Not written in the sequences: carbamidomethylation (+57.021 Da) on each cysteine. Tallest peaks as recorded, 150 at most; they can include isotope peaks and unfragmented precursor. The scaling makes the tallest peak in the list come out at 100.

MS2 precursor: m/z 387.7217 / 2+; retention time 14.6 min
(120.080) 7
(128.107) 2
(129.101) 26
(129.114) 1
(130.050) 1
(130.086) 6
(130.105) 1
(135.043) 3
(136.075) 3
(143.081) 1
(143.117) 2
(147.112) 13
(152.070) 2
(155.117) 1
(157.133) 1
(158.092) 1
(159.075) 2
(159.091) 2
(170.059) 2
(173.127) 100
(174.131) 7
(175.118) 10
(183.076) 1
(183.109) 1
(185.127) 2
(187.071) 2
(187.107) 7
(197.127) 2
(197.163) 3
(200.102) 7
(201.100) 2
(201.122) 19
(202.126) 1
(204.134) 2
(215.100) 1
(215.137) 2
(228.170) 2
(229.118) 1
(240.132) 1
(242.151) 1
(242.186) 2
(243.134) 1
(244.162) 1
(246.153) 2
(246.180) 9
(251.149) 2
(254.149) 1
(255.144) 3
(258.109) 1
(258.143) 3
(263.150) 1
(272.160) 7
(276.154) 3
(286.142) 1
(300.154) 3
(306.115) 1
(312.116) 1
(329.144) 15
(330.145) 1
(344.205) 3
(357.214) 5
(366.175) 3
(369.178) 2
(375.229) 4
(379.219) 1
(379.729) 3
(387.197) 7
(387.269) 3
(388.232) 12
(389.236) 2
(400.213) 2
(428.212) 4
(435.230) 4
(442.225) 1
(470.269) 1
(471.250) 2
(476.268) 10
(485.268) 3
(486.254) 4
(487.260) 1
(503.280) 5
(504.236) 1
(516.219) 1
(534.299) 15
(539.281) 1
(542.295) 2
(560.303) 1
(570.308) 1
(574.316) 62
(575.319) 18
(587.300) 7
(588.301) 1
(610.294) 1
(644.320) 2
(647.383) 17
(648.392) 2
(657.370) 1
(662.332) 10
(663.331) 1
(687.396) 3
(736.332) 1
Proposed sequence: SLAQEVK
Match confidence: 99%
Molecular formula: C33H59N9O12
Theoretical neutral mass: 773.4283 Da
Precursor mass error: +0.7 ppm
Explained intensity: 62%
Backbone bonds with an ion: 6 of 6
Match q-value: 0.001
Source protein: Myosin-3 (myo-3, P12844)
Position in protein: 1517-1523
Measured neutral mass: 773.429 Da
Stretches of unproven order: none
Fragment annotation: y1-H2O (129.10) | y1-NH3 (130.09) | y1 (147.11) | internal LA-CO (157.13) | a2 (173.13) | a2 isotope (174.13) | b2-H2O (183.11) | internal LA (185.13) | internal AQ (200.10) | b2 (201.12) | b2 isotope (202.13) | y2-H2O (228.17) | internal EV (229.12) | a3 (244.16) | y2 (246.18) | b3-H2O (254.15) | internal QE (258.11) | b3 (272.16) | internal AQE (329.14) | internal AQE isotope (330.15) | y6^2 (344.21) | y3-H2O (357.21) | b4 (400.21) | internal AQEV (428.21) | internal LAQE (442.23) | y4-H2O (485.27) | y4-NH3 (486.25) | y4-NH3 isotope (487.26) | y4 (503.28) | y5 (574.32) | y5 isotope (575.32) | y6 (687.40)

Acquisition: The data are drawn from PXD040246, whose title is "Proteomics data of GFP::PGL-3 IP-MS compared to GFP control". Source organism: Caenorhabditis elegans. Sample conditions: material: embryos; treatment: heat stress (26 °C); extract: GFP-Trap immunoprecipitation. The sample was digested using trypsin. The mass spectrometer used was Orbitrap Exploris 480, with HCD as the fragmentation method.